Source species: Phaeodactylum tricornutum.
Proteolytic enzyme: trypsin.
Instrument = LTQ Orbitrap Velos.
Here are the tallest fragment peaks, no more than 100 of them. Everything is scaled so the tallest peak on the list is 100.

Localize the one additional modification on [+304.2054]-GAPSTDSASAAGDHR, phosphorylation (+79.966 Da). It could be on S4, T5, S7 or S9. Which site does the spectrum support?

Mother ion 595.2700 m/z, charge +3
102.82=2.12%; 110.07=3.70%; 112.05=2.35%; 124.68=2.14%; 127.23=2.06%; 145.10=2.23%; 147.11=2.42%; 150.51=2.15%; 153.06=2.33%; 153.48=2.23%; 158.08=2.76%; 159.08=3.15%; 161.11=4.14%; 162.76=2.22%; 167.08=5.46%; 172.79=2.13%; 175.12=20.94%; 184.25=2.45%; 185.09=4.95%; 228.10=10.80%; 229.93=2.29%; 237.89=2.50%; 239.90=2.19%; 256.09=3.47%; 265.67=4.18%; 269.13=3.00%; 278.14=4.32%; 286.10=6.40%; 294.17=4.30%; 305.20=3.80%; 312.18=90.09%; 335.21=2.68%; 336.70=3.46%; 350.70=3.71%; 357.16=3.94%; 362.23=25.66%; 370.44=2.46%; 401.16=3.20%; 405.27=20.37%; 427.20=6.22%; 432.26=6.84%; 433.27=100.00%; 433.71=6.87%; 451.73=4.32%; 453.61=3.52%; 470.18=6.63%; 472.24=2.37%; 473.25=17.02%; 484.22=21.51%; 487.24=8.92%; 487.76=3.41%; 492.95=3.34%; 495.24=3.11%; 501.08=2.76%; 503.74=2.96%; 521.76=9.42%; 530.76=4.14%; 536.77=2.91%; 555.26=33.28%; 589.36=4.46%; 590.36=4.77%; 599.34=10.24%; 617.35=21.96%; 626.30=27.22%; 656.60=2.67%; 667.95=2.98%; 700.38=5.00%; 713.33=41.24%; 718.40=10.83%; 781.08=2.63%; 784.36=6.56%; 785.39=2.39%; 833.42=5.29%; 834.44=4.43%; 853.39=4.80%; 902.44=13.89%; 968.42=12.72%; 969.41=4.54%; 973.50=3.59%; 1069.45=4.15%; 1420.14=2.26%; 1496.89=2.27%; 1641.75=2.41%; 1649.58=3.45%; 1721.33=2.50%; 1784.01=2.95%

Localization to S7 is in line with b5 at 718.40 and b6 at 833.42; localization to T5 is not. For y7(2+) at 357.16, y7 at 713.33 and y8 at 784.36, S7 gives a match and placement on S9 gives none. Modification at S7 explains b4 at 617.35, b5 at 718.40 and b6 at 833.42; modification at S4 does not. S7 is the modified position, so the peptide reads [+304.2054]-GAPSTDS[+79.9663]ASAAGDHR.

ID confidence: near certain
Annotation: 110.07 [imm. H] | 159.08 [int. AS] | 167.08 [int. PS-18] | 175.12 [y1] | 185.09 [int. PS] | 269.13 [y5-18(2+)] | 278.14 [y5(2+)] | 294.17 [y2-18] | 312.18 [y2] | 357.16 [y7(2+)] | 362.23 [b1] | 401.16 [int. PSTD] | 405.27 [a2] | 427.20 [y3] | 433.27 [b2] | 484.22 [y4] | 555.26 [y5] | 589.36 [a4] | 599.34 [b4-18] | 617.35 [b4] | 626.30 [y6] | 700.38 [b5-18] | 713.33 [y7] | 718.40 [b5] | 784.36 [y8] | 833.42 [b6] | 853.39 [y9-98] | 902.44 [b7-98] | 968.42 [y10-98] | 973.50 [b8-98] | 1069.45 [y11-98]